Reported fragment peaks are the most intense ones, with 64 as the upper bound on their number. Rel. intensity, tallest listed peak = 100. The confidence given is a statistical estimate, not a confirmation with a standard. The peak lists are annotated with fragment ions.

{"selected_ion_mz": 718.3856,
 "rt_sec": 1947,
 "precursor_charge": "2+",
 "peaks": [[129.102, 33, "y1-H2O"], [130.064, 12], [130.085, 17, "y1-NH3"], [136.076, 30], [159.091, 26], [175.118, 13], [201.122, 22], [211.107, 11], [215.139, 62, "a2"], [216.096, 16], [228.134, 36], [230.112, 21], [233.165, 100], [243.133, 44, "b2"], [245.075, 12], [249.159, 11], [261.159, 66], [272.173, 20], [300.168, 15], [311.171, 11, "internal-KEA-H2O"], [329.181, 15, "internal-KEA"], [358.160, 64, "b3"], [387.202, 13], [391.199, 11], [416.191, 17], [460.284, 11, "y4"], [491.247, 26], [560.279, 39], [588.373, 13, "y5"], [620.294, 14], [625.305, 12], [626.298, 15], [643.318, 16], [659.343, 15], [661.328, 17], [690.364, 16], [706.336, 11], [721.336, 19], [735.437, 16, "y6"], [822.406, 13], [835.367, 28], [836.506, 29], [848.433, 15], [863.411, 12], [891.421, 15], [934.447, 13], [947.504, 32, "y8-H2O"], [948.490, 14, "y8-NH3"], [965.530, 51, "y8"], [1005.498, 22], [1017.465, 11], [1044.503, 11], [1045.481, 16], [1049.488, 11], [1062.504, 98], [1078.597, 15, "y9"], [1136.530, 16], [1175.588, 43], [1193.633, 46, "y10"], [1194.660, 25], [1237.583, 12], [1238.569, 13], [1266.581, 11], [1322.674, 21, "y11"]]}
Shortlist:
1) IEDIETFKEALK	99%
PTMs: none | Calculated mass: 1434.7606 Da | Measured neutral mass: 1434.757 Da
Likely also present: LFIGGLNTETNEK (2+, m/z 718.37): 261.159 -> b2, 491.247 -> y4, 721.336 -> y6, 1062.504 -> y10, 1175.588 -> y11

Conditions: For digestion, trypsin was used. MS instrument: Orbitrap Fusion Lumos | fragmentation: HCD.